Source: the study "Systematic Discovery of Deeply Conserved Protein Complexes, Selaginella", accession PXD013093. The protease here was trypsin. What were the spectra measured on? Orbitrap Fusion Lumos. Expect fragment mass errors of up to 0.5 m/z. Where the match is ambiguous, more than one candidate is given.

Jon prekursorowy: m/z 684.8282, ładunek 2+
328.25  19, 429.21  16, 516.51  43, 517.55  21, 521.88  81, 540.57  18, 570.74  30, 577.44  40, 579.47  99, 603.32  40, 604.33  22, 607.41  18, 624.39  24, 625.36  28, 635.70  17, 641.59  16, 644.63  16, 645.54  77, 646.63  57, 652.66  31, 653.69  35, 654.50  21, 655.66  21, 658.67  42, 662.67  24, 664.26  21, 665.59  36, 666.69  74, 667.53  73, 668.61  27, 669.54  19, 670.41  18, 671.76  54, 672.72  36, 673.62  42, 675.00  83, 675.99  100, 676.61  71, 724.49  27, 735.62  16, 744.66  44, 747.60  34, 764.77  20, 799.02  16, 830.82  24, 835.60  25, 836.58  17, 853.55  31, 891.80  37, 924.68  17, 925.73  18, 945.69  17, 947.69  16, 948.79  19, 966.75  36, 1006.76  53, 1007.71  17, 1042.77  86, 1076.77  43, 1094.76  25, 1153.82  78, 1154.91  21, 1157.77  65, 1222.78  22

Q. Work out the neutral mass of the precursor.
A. 1367.642 Da, where the mass equals 2 times (m/z − 1.00728).

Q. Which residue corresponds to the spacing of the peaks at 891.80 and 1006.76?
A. The difference is 114.96, which corresponds to aspartate (D), residue mass 115.03.

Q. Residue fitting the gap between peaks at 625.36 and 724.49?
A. Taking the difference yields 99.13, in agreement with valine (V), residue mass 99.07.

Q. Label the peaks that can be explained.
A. {"p-H2O++": 675.99, "y9": 1153.82, "y5": 645.54, "y8": 1006.76, "y6": 744.66, "y4": 516.51, "y9++": 577.44, "y7": 891.80, "b8": 966.75, "b7": 853.55, "b5": 625.36, "b6": 724.49, "b7-H2O": 835.60, "b9": 1094.76, "b10": 1222.78, "y9 isotope": 1154.91, "b5-H2O": 607.41, "y8 isotope": 1007.71, "b7-H2O isotope": 836.58, "y10++": 641.59}

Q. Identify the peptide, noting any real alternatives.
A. SQM(ox)DFVELQQK (confidence 0.99)

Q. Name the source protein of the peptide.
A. Uncharacterized protein (SELMODRAFT_419914, D8SAY0), residues 182 to 192; it is shared, with other genes numbering 3.